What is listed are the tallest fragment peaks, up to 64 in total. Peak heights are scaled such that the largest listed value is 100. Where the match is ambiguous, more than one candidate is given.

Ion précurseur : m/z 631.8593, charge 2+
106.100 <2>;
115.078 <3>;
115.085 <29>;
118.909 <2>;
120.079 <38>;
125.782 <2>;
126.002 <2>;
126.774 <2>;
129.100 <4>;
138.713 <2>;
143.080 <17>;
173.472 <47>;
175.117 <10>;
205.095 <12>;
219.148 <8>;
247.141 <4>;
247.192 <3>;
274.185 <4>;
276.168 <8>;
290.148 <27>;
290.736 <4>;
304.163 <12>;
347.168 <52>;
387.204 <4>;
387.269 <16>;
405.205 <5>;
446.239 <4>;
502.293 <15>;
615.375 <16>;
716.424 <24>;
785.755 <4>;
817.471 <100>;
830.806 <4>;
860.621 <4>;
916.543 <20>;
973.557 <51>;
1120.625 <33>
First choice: [+43.0058]-VFGVTTLDIVR
Confidence in the match: probable, 85%
Chemical formula: C57H95N15O17; Theoretical neutral mass: 1261.7030 Da; Mass error: +0.8 ppm; Intensity explained: 81%; Bonds covered: 10 of 10; Observed mass: 1261.704 Da; Order not fixed by the main ion series: none
Assigned peaks: 115.085 a1, 120.079 immonium F, 143.080 b1, 175.117 y1, 205.095 FG internal, 274.185 y2, 290.148 b2, 304.163 FGV internal, 347.168 b3, 387.269 y3, 446.239 b4, 502.293 y4, 615.375 y5, 716.424 y6, 817.471 y7, 916.543 y8, 973.557 y9, 1120.625 y10

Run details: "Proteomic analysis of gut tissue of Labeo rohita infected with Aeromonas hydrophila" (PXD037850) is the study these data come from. Organism of origin: Labeo rohita. Sample conditions: material: intestine tissue; treatment: vehicle (PBS injection); time: 48 hours post infection. The protease here was trypsin. Acquisition: HCD on Orbitrap Fusion.